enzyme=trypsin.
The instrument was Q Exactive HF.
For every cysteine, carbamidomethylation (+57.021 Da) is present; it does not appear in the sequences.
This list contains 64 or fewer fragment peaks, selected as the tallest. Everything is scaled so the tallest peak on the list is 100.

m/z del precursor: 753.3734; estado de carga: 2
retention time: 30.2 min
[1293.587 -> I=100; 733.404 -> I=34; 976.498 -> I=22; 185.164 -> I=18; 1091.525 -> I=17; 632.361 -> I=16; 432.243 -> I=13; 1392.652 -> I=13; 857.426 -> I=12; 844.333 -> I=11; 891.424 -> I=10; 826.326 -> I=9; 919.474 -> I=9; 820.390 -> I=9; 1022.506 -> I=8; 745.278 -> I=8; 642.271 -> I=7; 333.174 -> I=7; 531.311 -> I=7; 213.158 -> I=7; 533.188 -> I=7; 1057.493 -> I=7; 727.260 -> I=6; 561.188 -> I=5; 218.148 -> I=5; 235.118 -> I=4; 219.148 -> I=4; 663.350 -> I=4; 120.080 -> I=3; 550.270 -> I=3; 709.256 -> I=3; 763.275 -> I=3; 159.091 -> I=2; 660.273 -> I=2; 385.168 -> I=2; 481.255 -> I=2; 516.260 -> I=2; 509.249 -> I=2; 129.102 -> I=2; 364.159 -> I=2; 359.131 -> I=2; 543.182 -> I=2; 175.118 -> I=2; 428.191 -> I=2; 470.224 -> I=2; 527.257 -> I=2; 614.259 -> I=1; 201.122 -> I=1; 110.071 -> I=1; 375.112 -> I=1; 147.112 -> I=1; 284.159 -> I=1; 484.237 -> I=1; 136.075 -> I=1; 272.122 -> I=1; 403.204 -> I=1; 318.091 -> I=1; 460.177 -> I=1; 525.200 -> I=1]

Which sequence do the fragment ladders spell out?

Neutral precursor mass: 1504.732 Da, from m/z 753.3734 at charge 2+.

y ions in order from the C-terminus, measured from water plus a proton (19.018):
y1 147.112: +128.094 = K
y2 218.148: +71.036 = A
y3 333.174: +115.026 = D
y4 432.243: +99.069 = V
y5 531.311: +99.068 = V
y6 632.361: +101.050 = T
y7 733.404: +101.043 = T
y8 919.474: +186.070 = W
y9 976.498: +57.024 = G
y10 1091.525: +115.027 = D
y12 1293.587: +202.062 = a mass that would fit A + M, or D + S
y13 1392.652: +99.065 = V
From the final y ion to the whole peptide (MH+): 113.09 = L/I

These singly charged ions give only part of the sequence: LV<202.062>DGWTTVVDAK. Read L as L or I.

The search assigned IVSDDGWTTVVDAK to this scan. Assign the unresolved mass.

SD weighs 202.059, for the gap of 202.062.
Peptide mass: 1504.741 Da (calculated).

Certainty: 0.99
Fragment assignments: y1 at 147.11, y2 at 218.15, y3 at 333.17, y4 at 432.24, y5 at 531.31, y6 at 632.36, y7 at 733.40, y8 at 919.47, y9 at 976.50, y10 at 1091.53, y12 at 1293.59, y13 at 1392.65, b2 at 213.16, y1-H2O at 129.10, y2-NH3 at 201.12, a2 at 185.16, int SDD at 318.09, int DGW at 359.13, int SDDG at 375.11, int DGWT at 460.18, W immonium at 159.09